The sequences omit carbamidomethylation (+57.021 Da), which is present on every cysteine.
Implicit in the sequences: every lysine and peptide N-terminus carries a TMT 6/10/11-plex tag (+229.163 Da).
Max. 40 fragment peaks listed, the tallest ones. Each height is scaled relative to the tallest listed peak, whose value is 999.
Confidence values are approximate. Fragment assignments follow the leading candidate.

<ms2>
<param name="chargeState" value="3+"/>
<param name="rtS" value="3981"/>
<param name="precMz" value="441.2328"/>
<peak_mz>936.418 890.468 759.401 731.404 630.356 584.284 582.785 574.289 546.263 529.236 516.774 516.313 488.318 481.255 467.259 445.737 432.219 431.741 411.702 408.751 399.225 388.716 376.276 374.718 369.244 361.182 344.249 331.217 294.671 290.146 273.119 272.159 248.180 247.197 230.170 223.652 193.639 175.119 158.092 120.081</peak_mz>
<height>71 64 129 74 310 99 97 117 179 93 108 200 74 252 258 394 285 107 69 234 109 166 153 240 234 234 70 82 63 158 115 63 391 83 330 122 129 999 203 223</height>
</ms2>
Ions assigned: {"y(1)": 175.119, "y(2)": 290.146, "y(3)": 361.182, "y(4)": 432.219, "y(5)": 546.263, "y(8)": 936.418, "b(1)++": 193.639, "b(4)++": 388.716, "b(5)": 890.468, "b(5)++": 445.737, "b(6)++": 481.255, "b(7)++": 516.774, "b(8)++": 574.289, "y(1)-NH3": 158.092, "y(2)-NH3": 273.119, "y(5)-NH3": 529.236, "b(2)-NH3": 516.313, "b(3)-NH3": 630.356, "b(4)-NH3": 759.401, "immonium F": 120.081, "intact tag": 230.170}
Likeliest peptide: RFNENAADR
Reliability: 0.99
Alternatives: none in contention
Formula: C52[13C]4H89N18[15N]O18
Precursor mass error: +2.1 ppm
Explained intensity: 64%
Bond coverage: 6 of 8
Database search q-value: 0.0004
Protein's organism: Homo sapiens

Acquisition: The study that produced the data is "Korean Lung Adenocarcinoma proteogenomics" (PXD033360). organism=Homo sapiens. The sample: material: lung tissue; clinical group: never-smoker lung adenocarcinoma without EGFR or ALK alteration; extract: tryptic peptides, high-pH reversed-phase fraction, global proteome; fraction: 2. Proteins were subjected to digestion with trypsin. Peptides were fragmented with HCD and the spectra were recorded on Q Exactive.